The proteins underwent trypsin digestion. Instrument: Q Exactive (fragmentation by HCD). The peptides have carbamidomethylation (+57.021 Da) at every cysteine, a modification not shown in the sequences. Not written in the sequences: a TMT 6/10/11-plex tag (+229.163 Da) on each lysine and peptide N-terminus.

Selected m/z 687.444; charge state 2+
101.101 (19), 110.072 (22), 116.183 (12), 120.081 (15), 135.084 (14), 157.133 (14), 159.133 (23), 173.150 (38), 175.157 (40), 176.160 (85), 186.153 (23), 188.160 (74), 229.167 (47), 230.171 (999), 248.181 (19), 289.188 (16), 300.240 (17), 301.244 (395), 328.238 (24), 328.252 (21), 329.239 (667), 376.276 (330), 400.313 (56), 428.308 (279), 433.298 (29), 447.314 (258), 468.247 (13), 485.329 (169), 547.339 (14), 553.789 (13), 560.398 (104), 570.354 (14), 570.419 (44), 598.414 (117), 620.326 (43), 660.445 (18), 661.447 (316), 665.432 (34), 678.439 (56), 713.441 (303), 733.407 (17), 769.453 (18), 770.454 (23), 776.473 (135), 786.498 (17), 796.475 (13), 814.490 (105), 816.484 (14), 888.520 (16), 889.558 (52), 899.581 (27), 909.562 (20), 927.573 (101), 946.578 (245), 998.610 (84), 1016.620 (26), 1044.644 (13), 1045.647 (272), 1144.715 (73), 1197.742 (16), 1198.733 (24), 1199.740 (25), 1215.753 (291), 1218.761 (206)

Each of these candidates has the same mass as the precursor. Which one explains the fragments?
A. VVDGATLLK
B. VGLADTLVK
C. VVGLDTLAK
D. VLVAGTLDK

C (VVGLDTLAK). b and y ions matched: 6 for A, 4 for B, 16 for C and 4 for D.

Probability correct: 99%
Identified fragments:
376.28,y(1)
447.31,y(2)
560.40,y(3)
661.45,y(4)
776.47,y(5)
889.56,y(6)
946.58,y(7)
1045.65,y(8)
329.24,b(1)
428.31,b(2)
485.33,b(3)
598.41,b(4)
713.44,b(5)
814.49,b(6)
927.57,b(7)
998.61,b(8)
796.48,b(6)-H2O
909.56,b(7)-H2O
301.24,a(1)
400.31,a(2)
570.42,a(4)
786.50,a(6)
899.58,a(7)
678.44,precursor-H2O++
230.17,tag ion